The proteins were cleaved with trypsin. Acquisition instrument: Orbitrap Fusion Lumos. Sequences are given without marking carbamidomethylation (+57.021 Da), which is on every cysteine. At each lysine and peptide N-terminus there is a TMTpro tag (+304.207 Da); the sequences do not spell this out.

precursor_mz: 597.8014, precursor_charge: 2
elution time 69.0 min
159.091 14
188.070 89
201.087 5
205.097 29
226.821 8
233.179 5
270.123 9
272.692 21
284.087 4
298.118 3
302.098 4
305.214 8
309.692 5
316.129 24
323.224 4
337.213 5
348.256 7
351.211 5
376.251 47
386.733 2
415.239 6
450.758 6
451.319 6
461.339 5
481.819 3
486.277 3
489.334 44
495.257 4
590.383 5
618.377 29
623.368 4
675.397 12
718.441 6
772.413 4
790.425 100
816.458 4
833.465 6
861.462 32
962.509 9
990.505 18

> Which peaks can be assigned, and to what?
y1 +W	205.097
b1 +A	376.251
b2 +L	489.334
b3 +E	618.377
b4 +G	675.397
b5 +D	790.425
b6 +A	861.462
b7 +E	990.505
y2-H2O	316.129
b5-H2O	772.413
a1	348.256
a2	461.339
a3	590.383
a6	833.465
a7	962.509
internal AE	201.087
internal EGD-H2O	284.087
internal EGD	302.098
imm. W	159.091
tag ion	305.214

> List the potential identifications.
ALEGDAEW - 99%

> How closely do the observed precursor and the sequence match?
Compared with the calculated m/z (597.8017), the error amounts to -0.6 ppm.